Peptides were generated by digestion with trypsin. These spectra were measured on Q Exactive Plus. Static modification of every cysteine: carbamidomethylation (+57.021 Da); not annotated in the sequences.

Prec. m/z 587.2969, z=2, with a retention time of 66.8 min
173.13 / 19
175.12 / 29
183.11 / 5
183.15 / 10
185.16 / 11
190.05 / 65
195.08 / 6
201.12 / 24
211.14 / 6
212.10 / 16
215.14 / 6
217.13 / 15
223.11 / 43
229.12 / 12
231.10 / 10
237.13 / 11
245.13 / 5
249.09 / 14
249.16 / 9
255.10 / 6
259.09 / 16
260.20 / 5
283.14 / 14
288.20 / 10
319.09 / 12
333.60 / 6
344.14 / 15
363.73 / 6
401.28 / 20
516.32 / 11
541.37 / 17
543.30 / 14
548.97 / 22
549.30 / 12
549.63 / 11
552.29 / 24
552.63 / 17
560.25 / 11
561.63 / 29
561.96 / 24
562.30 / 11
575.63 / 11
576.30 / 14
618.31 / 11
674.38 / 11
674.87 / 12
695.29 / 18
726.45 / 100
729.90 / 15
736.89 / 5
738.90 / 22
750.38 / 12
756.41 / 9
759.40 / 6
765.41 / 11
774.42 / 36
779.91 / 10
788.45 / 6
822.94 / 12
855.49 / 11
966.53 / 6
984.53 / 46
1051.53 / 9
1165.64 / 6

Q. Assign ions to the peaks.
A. 175.12 [y1]; 288.20 [y2]; 401.28 [y3]; 516.32 [y4]; 726.45 [y6]; 363.73 [y6^2+]; 855.49 [y7]; 984.53 [y8]; 190.05 [b1]; 319.09 [b2]; 966.53 [y8-H2O]; 255.10 [b2-CH4SO]

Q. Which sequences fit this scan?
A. [+42.0106]-M[+15.9949]EEPLDLIR
Confidence: confident, 99%
Also possible: -

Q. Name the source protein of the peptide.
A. LSM domain-containing protein (PTTT1_LOCUS37240, A0A8J9SE70), residues 1 to 9.

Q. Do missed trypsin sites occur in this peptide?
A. None present.